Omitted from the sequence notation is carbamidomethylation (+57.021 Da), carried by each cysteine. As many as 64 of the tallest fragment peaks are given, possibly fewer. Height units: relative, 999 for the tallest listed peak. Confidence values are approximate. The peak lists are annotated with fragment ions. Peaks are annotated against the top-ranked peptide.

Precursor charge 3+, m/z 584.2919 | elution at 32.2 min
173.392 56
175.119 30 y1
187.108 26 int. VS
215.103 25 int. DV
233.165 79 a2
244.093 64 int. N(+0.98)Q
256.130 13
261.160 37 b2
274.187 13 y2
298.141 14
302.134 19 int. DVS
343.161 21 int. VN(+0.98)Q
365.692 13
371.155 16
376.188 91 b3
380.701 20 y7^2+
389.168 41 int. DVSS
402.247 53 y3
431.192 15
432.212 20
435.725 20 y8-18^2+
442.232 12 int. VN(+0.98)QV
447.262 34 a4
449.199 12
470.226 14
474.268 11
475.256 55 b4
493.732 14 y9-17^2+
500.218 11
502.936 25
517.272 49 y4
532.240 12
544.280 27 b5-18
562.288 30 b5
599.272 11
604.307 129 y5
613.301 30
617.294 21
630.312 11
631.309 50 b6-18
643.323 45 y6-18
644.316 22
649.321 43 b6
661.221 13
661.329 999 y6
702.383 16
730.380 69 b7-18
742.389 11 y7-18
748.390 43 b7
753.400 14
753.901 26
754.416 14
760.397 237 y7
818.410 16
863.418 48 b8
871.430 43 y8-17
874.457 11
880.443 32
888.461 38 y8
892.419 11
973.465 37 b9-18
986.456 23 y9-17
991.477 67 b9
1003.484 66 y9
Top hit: IFDVSSVN(+0.98)QVGSDQVR
Confidence: 0.98
Modifications: deamidation on N8
Share of listed intensity explained: 85%
Order not fixed by the main ion series: I1-F2

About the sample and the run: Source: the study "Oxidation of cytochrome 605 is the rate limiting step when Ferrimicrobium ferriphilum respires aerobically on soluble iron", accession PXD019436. Sample species: Ferrimicrobium acidiphilum DSM 19497. The protease here was trypsin. MS2 spectra: HCD, acquired on Orbitrap Fusion.